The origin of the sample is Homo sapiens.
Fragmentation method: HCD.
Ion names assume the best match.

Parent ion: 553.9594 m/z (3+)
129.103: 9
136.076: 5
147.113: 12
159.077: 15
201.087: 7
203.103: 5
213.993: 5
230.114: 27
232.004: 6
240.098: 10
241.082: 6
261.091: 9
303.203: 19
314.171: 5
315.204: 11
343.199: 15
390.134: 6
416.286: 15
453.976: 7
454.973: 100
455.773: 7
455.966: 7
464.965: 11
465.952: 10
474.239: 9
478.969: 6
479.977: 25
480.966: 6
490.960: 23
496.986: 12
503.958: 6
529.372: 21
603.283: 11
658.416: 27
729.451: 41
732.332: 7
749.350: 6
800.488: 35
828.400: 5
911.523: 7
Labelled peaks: y1+ at 147.11; y3+ at 303.20; y4+ at 416.29; y5+ at 529.37; y6+ at 658.42; y7+ at 729.45; y8+ at 800.49; b2+ at 159.08; b3+ at 230.11; b4+ at 343.20; b5+ at 474.24; b6+ at 603.28; b7+ at 732.33; y1-H2O+ at 129.10; y9-NH3+ at 911.52; y9-H2O++ at 455.77; a4+ at 315.20; int. AE at 201.09; int. ME at 261.09; int. AEL at 314.17; int. MEE at 390.13
Matches:
- TGAIMEEQAAELLGVK (prob. 99%)
Mods: none
Precursor error: +0.9 ppm
Matched intensity: 55%
Bond coverage: 13 of 15
Protein match: EEF1A lysine methyltransferase 1 (EEF1AKMT1, Q8WVE0)
Residues: 169-184
Neutral mass: 1658.856 Da
Order taken from the database: T1-G2, G14-V15